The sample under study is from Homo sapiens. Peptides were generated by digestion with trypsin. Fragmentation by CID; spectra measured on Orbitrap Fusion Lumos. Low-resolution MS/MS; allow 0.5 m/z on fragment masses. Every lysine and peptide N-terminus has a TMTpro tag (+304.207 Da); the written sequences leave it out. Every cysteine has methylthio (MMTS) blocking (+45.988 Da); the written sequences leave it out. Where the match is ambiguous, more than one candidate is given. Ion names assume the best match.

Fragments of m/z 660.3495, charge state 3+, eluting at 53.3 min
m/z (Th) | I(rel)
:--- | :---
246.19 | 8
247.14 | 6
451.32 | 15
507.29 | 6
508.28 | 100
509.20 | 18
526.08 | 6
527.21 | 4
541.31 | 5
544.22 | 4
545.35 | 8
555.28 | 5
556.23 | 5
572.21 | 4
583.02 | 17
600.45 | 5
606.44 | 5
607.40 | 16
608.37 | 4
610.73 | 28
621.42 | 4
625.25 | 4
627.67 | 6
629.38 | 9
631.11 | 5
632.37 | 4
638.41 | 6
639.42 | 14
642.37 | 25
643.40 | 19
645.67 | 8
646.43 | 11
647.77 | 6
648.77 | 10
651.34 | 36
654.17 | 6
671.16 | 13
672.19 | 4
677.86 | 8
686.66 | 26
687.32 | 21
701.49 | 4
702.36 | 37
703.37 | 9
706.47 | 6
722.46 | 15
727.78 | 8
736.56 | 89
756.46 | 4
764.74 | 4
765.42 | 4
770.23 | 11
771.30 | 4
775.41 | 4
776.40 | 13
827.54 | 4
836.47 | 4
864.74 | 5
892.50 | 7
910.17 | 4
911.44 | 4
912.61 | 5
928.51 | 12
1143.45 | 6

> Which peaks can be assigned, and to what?
y1 +K (451.32) | y3 +VG (607.40) | y4 +D (722.46) | y5 +N (836.47) | y9^2+ (639.42) | b2 +SY (555.28) | b3 +F (702.36) | b5 +PE (928.51) | b7 +SQ (1143.45) | b8^2+ +N (629.38) | b9^2+ +D (686.66) | b10^2+ +V (736.56) | b9-18^2+ (677.86) | y2 or b6^2+ (508.28) | y3 isotope (608.37) | b3 isotope (703.37)

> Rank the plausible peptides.
SYFPESQNDVGK
Posterior probability: 99%
Next best: n/a